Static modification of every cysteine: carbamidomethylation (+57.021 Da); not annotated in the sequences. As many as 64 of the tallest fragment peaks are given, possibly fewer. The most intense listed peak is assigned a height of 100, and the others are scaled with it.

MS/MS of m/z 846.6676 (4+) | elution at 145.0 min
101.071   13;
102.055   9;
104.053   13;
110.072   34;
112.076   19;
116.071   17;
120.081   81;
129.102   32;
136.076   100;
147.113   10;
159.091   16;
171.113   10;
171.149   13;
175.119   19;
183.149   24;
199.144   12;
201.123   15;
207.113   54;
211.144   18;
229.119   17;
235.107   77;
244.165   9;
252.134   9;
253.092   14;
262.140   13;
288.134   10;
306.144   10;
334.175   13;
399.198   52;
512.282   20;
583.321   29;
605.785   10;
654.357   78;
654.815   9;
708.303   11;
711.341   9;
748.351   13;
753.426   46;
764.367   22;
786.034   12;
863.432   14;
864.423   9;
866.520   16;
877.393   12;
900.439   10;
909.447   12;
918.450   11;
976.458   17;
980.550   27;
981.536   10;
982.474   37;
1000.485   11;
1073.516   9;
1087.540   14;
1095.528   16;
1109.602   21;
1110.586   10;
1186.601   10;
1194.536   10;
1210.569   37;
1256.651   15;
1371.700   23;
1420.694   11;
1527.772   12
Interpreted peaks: 147.113 y(1) +K; 262.140 y(2) +D; 399.198 y(3) +H; 512.282 y(4) +I; 583.321 y(5) +A; 654.357 y(6) +A; 753.426 y(7) +V; 866.520 y(8) +L; 980.550 y(9) +N; 1109.602 y(10) +E; 1256.651 y(11) +F; 1371.700 y(12) +D; 1527.772 y(13) +K[Formyl]; 982.474 y(17)²⁺; 1087.540 y(19)²⁺ +PI; 235.107 b(2) +YA; 334.175 b(3) +V; 1095.528 b(9); 1210.569 b(10) +D; 605.785 b(10)²⁺; 1420.694 b(12) +PI; 863.432 b(15)²⁺ +FGT; 129.102 y(1)-H2O; 900.439 y(16)-NH3²⁺; 207.113 a(2); 171.113 AV internal; 183.149 PI-CO internal; 201.123 VE-CO internal; 211.144 PI internal; 229.119 VE internal; 253.092 HD internal; 288.134 FGT-H2O internal; 306.144 FGT internal; 102.055 immonium E; 104.053 immonium M; 110.072 immonium H; 120.081 immonium F; 136.076 immonium Y
Proposed sequence: YAVEDFKEIDPIFGTMK[Formyl]DFENLVAAIHDK, probability 85%
PTMs: formylation on K17 | Elemental formula: C155H231N35O48S | Bonds covered: 19 of 28 | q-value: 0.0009 | Species: Mus musculus | Neutral mass: 3382.641 Da | Residues whose order the peaks leave open: Y1-A2, E4-I9, P11-I12, F13-T15

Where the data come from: The sample comes from Mus musculus. Recorded for this sample: genotype: wild type; material: kidney; extract: integral membrane fraction (carbonate-extracted); time: adult. For digestion, trypsin was used.